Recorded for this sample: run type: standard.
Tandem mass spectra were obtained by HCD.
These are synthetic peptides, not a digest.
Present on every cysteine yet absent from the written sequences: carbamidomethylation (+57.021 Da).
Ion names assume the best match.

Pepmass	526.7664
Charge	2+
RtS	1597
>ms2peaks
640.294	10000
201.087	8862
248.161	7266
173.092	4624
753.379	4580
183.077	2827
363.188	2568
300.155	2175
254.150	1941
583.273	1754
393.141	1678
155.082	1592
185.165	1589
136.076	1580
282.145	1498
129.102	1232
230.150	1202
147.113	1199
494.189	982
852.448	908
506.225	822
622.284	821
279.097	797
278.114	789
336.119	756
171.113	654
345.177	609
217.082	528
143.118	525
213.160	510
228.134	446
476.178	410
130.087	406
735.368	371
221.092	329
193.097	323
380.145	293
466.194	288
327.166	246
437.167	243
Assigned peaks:
y1: 147.11
y2: 248.16
y3: 363.19
y5: 583.27
y6: 640.29
y7: 753.38
y8: 852.45
b2: 201.09
b3: 300.16
y1-18: 129.10
y1-17: 130.09
y2-18: 230.15
y3-18: 345.18
y6-18: 622.28
y7-18: 735.37
b2-18: 183.08
b3-18: 282.15
a2: 173.09
int AV-28: 143.12
int AV: 171.11
int VL-28: 185.17
int GY-28: 193.10
int VL: 213.16
int DT: 217.08
int GY: 221.09
int LGG: 228.13
int GGY: 278.11
int YD: 279.10
int GYD: 336.12
int YDT: 380.15
int GGYD: 393.14
int GYDT: 437.17
imm Y: 136.08
Call: EAVLGGYDTK
Probability: 0.99
Mods: none
Formula: C46H73N11O17
Monoisotopic mass: 1051.5186 Da
Precursor error: -0.3 ppm
Bond coverage: 7 of 9
Observed mass: 1051.518 Da